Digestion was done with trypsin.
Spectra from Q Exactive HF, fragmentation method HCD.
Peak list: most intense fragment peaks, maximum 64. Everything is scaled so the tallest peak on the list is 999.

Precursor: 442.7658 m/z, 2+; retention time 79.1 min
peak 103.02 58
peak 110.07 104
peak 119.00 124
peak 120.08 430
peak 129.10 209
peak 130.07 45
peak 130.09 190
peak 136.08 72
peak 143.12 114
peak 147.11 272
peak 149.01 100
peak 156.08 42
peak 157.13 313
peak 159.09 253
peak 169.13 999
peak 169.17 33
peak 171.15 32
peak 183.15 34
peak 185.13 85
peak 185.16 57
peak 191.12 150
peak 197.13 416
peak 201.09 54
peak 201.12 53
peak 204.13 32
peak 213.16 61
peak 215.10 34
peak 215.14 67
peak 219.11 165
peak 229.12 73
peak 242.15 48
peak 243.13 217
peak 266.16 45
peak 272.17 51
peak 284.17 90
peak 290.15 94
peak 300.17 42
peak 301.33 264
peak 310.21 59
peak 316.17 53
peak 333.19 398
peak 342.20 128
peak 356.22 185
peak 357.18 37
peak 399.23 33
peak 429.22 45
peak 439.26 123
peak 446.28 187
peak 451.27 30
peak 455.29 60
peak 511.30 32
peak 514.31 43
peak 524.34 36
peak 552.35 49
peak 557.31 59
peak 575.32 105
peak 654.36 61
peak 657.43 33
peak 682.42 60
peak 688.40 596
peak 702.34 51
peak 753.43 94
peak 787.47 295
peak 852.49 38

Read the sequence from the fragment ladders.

The precursor at m/z 442.7658, charge 2+, has a neutral mass of 883.517 Da.

Reading the y ions from the C-terminus, with water plus a proton (19.018) as the start:
y1 147.11: +128.09 = K
y2 333.19: +186.08 = W
y3 446.28: +113.09 = L/I
y4 575.32: +129.04 = E
y5 688.40: +113.08 = L/I
y6 787.47: +99.07 = V
Step from the last y ion to MH+: 97.05 = P

b series read N-terminus first; origin at a proton (1.007):
b2 197.13: +196.12 = perhaps P + V (order unknown)
b3 310.21: +113.08 = L/I
b4 439.26: +129.05 = E
b5 552.35: +113.09 = L/I
What is left from the last b ion to MH+ less water: 314.16 = perhaps K + W (order unknown)

matched_peptide = PVIELWK; calculated_mass = 883.517 Da. Telling L from I takes more than these masses.

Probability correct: 0.99
Annotated peaks: 129.10 -> y1-H2O | 130.09 -> y1-NH3 | 147.11 -> y1 | 159.09 -> immonium W | 169.13 -> a2 | 185.16 -> internal VI-CO | 197.13 -> b2 | 213.16 -> internal VI | 215.14 -> internal IE-CO | 243.13 -> internal IE | 272.17 -> internal LW-CO | 300.17 -> internal LW | 310.21 -> b3 | 316.17 -> y2-NH3 | 333.19 -> y2 | 342.20 -> internal VIE | 356.22 -> internal IEL | 439.26 -> b4 | 446.28 -> y3 | 455.29 -> internal VIEL | 524.34 -> a5 | 552.35 -> b5 | 557.31 -> y4-H2O | 575.32 -> y4 | 688.40 -> y5 | 787.47 -> y6